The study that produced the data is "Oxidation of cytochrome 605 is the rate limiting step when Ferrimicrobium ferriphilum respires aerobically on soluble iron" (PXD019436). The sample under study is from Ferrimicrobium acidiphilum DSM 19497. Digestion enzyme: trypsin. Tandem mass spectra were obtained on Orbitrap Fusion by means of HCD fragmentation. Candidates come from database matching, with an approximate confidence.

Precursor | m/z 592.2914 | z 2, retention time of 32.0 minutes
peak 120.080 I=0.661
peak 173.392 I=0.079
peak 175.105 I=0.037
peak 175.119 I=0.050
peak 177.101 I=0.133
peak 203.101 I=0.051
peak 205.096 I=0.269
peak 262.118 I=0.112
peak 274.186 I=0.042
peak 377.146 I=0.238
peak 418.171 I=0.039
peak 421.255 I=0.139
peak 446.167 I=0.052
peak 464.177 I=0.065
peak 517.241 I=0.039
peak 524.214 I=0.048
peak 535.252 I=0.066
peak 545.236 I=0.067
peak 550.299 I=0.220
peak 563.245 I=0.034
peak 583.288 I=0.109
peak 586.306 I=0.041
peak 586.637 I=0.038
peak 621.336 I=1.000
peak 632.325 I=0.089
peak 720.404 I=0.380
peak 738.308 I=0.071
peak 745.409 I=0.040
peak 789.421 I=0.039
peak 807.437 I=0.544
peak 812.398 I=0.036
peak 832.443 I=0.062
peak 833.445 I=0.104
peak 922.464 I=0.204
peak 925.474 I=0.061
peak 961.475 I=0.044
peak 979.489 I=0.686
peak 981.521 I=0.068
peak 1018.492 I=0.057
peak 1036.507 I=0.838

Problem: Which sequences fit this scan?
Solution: FGGDSVAEFVR
Match confidence: 0.99
Not ruled out: none

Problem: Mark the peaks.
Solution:
y1	175.119
y2	274.186
y3	421.255
y4	550.299
y5	621.336
y6	720.404
y7	807.437
y8	922.464
y9	979.489
y10	1036.507
b2	205.096
b3	262.118
b4	377.146
b5	464.177
b6	563.245
y7-H2O	789.421
y9-H2O	961.475
y10-H2O	1018.492
b5-H2O	446.167
b6-H2O	545.236
a2	177.101
a6	535.252
parent-H2O++	583.288
imm. F	120.080

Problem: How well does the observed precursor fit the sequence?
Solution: Calc. m/z 592.2907, error +1.1 ppm.

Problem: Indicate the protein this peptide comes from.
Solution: Chorismate synthase (aroC, A0A0D8FU65), residues 365 to 375.

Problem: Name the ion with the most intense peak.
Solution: The signal at m/z 621.336 is annotated y5: the last 5 residues (AEFVR), charge 1+.

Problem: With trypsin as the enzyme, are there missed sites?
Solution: The peptide contains none.